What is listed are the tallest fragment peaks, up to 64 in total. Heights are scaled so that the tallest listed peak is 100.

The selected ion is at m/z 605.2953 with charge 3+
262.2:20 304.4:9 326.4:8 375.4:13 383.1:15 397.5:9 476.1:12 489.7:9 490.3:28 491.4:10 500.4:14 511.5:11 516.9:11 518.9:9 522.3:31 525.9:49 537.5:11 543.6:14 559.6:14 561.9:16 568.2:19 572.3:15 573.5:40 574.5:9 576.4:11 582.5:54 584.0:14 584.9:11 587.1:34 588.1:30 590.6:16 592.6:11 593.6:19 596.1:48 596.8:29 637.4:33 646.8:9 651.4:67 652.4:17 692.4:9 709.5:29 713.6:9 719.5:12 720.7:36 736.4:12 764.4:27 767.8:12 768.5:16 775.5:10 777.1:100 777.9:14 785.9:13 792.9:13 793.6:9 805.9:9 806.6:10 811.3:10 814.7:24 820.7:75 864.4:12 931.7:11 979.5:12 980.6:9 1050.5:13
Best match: GEPSHAITADALEM[+15.9949]LSR
Confidence: 99%
Mods: oxidation on M14 | Elemental formula: C75H124N22O28S | Precursor error: -2.0 ppm | Bonds covered: 11 of 16 | Measured neutral mass: 1812.864 Da | Stretches of unproven order: G1-E2, P3-I7
Assigned peaks: y2 (262.2) | y3 (375.4) | b8++ (397.5) | b10++ or b5-H2O (490.3) | y9++ (511.5) | y4 (522.3) | b11++ (525.9) | y10++ (561.9) | b12-H2O++ (573.5) | b12++ (582.5) | b13++ (646.8) | y5 (651.4) | y5 iso1 (652.4) | b7 (692.4) | b14++ (720.7) | y6 (764.4) | b15++ (777.1) | y15++ (814.7) | b16++ (820.7) | b9 (864.4) | b10 (979.5) | b10 iso1 (980.6) | b11 (1050.5)

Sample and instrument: The study's record names Bathymodiolus thermophilus and Bathymodiolus azoricus. Conditions of this sample: material: gill tissue. The proteins were cleaved with trypsin. Expect fragment mass errors of up to 0.5 m/z.